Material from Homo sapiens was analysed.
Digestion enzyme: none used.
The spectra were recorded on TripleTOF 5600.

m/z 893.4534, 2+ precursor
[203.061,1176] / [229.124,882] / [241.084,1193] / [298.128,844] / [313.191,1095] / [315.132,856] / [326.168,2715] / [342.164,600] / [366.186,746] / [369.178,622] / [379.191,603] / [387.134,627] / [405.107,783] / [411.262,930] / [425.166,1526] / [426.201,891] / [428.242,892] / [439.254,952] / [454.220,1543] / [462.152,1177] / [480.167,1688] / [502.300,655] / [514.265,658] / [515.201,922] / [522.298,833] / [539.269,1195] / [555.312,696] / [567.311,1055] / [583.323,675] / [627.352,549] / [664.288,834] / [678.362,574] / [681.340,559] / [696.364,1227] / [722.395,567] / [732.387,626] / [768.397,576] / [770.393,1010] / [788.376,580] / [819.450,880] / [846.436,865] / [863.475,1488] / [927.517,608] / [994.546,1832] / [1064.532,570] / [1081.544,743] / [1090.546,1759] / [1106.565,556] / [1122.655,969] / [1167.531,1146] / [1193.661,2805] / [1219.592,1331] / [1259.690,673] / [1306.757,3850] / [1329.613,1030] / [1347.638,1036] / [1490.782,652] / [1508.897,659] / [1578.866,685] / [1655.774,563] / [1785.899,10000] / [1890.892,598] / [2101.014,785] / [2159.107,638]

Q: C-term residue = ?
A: G, glycine.

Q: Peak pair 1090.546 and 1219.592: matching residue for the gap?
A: A gap of 129.046 fits glutamate (E), residue mass 129.043.

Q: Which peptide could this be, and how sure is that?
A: LPDLQEGKIQAISDSDG
Confidence: 0.99

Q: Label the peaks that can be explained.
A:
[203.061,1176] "?" / [229.124,882] "?" / [241.084,1193] "?" / [298.128,844] "?" / [313.191,1095] "internal-IQA" / [315.132,856] "internal-QEG" / [326.168,2715] "b3" / [342.164,600] "?" / [366.186,746] "?" / [369.178,622] "?" / [379.191,603] "?" / [387.134,627] "?" / [405.107,783] "?" / [411.262,930] "a4" / [425.166,1526] "?" / [426.201,891] "?" / [428.242,892] "?" / [439.254,952] "b4" / [454.220,1543] "?" / [462.152,1177] "y5-H2O" / [480.167,1688] "y5" / [502.300,655] "?" / [514.265,658] "?" / [515.201,922] "?" / [522.298,833] "?" / [539.269,1195] "?" / [555.312,696] "?" / [567.311,1055] "b5" / [583.323,675] "?" / [627.352,549] "?" / [664.288,834] "y7" / [678.362,574] "b6-H2O" / [681.340,559] "?" / [696.364,1227] "b6" / [722.395,567] "?" / [732.387,626] "?" / [768.397,576] "?" / [770.393,1010] "?" / [788.376,580] "y15²⁺" / [819.450,880] "?" / [846.436,865] "?" / [863.475,1488] "b8-H2O" / [927.517,608] "?" / [994.546,1832] "b9" / [1064.532,570] "?" / [1081.544,743] "?" / [1090.546,1759] "y11" / [1106.565,556] "?" / [1122.655,969] "b10" / [1167.531,1146] "?" / [1193.661,2805] "b11" / [1219.592,1331] "y12" / [1259.690,673] "?" / [1306.757,3850] "b12" / [1329.613,1030] "y13-H2O" / [1347.638,1036] "y13" / [1490.782,652] "b14-H2O" / [1508.897,659] "?" / [1578.866,685] "b15-NH3" / [1655.774,563] "y16-NH3" / [1785.899,10000] "p" / [1890.892,598] "?" / [2101.014,785] "?" / [2159.107,638] "?"

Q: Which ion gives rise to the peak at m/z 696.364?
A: At m/z 696.364 the ion is b6, which denotes the first 6 residues (LPDLQE), charge 1+.